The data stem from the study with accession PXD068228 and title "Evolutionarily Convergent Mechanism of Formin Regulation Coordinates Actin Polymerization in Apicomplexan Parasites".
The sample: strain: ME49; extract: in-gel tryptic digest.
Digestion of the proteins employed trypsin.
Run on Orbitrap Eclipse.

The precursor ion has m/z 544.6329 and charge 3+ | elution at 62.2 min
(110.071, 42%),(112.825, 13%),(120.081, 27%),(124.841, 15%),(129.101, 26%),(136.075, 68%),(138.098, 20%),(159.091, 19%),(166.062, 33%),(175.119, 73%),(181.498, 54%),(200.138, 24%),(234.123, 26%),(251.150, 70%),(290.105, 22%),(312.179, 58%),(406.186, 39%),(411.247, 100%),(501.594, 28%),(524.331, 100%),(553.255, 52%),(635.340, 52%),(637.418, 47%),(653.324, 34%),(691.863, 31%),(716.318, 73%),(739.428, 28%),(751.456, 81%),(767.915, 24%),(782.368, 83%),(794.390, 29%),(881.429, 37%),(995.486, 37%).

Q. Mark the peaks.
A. 175.119 [y1]; 312.179 [y2]; 411.247 [y3]; 524.331 [y4]; 637.418 [y5]; 751.456 [y6]; 251.150 [b2]; 653.324 [b6]; 782.368 [b7]; 881.429 [b8]; 995.486 [b9]; 110.071 [immonium H]

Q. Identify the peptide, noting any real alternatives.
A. IHLSSDEVNLLVHR
Match confidence: 0.99

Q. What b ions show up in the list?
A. b2, b6, b7, b8 and b9.